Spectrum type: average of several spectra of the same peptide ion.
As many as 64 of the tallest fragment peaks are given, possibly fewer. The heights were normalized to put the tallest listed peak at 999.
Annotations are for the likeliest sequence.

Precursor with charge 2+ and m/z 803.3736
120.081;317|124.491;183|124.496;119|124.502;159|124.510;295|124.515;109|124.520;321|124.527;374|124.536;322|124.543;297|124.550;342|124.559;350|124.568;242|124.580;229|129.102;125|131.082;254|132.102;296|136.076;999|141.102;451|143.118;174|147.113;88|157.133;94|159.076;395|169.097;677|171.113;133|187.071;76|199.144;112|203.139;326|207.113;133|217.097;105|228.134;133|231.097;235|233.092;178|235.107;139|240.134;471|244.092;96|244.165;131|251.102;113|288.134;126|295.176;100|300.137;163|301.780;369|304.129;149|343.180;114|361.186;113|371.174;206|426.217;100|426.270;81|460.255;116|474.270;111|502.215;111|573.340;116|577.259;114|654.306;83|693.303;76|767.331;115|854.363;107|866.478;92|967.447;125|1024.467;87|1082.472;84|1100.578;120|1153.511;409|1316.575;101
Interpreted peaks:
mz,ion
132.102,y1
203.139,y2
169.097,b2
240.134,b3
371.174,b4
502.215,b5
767.331,b8
854.363,b9
967.447,b10
1024.467,b11
1153.511,b12
577.259,b12^2
1316.575,b13
693.303,b14-18^2
141.102,a2
343.180,a4
300.137,PAM internal
136.076,imm(Y)
Candidate: APAMMAGHSLGEYSAL, probability 99%
Elemental formula: C69H108N18O22S2 | Share of listed intensity explained: 38% | Bond coverage: 12 of 15 | From protein: Malonyl CoA-acyl carrier protein transacylase (fabD, P0AAI9) | Organism: Escherichia coli

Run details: Species: Escherichia coli. Precursors were fragmented using HCD.